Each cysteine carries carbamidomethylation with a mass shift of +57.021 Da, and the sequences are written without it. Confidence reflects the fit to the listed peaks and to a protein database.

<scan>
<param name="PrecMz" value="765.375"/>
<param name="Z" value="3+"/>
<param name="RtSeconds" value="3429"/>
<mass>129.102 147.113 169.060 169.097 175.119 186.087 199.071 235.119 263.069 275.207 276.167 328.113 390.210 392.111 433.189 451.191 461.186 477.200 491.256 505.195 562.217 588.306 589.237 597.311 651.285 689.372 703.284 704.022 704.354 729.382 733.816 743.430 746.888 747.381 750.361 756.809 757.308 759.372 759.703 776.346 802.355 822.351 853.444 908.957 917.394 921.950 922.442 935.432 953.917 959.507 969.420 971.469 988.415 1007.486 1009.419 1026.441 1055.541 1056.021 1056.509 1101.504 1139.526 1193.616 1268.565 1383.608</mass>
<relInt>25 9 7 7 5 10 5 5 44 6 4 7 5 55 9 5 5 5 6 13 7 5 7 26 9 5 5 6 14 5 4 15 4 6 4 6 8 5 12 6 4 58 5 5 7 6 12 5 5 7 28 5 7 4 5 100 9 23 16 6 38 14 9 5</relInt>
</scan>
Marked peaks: 129.102 [y1-H2O], 147.113 [y1], 199.071 [b2-CH4SO], 263.069 [b2], 275.207 [y2], 689.372 [y10++], 729.382 [y11-NH3++], 759.372 [parent-H2O+++], 759.703 [parent-NH3+++], 917.394 [b8], 953.917 [b15++]
ID: M(ox)DTDDIIPEYRFEHQLKK 90%
Calculated monoisotopic mass: 2293.1049 Da
Bonds covered: 5 of 17
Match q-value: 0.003
Source protein: Glycosyltransferase (DW011_14330, A0A415LYZ2)
Protein positions: 92-109
Protein's organism: Bacteroides thetaiotaomicron
Neutral mass: 2293.103 Da
Another precursor seems to contribute: M(ox)DELGFGNCTNTR (2+), giving 175.119 [y1], 276.167 [y2], 390.210 [y3], 392.111 [b3], 491.256 [y4], 505.195 [b4], 562.217 [b5], 651.285 [y5], 822.351 [y7], 969.420 [y8], 1026.441 [y9], 1139.526 [y10], 1268.565 [y11]

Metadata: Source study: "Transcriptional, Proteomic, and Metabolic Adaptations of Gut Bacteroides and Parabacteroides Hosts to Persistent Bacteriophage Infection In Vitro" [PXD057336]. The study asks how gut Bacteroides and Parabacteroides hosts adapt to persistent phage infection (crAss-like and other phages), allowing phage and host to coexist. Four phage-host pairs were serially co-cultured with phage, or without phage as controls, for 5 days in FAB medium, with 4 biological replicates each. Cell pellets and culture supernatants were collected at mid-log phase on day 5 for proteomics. Digestion: trypsin. The instrument in this experiment was Orbitrap Exploris 480; ions were fragmented by HCD.